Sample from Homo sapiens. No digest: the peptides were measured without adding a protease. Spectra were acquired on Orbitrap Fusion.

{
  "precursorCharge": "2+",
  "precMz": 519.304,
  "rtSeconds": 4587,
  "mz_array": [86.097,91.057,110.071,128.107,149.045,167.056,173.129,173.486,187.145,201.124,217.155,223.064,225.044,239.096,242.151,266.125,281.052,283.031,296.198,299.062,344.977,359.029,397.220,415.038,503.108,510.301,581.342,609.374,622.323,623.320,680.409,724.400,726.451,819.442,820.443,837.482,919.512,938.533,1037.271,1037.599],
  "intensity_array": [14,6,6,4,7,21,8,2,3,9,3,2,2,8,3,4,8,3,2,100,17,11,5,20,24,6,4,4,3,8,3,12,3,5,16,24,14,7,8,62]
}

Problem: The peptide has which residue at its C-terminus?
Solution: That is leucine or isoleucine (L/I).

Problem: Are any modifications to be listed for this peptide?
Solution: No.

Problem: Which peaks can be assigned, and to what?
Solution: 397.22 -> y3 +HQI | 510.30 -> y4 +L | 609.37 -> y5 +V | 724.40 -> y6 +D | 837.48 -> y7 +L | 938.53 -> y8 +T | 201.12 -> b2 +VT | 242.15 -> y2-H2O | 296.20 -> b3-H2O | 173.13 -> a2 | 1037.60 -> precursor | 86.10 -> Imm-L/I | 110.07 -> Imm-H

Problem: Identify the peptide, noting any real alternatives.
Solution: VTLDVLHQI (confidence 0.99)

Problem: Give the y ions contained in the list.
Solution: y3, y4, y5, y6, y7 and y8.

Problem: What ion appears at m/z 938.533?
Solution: m/z 938.533 is assigned as y8, that is, the last 8 residues (TLDVLHQI), charge 1+.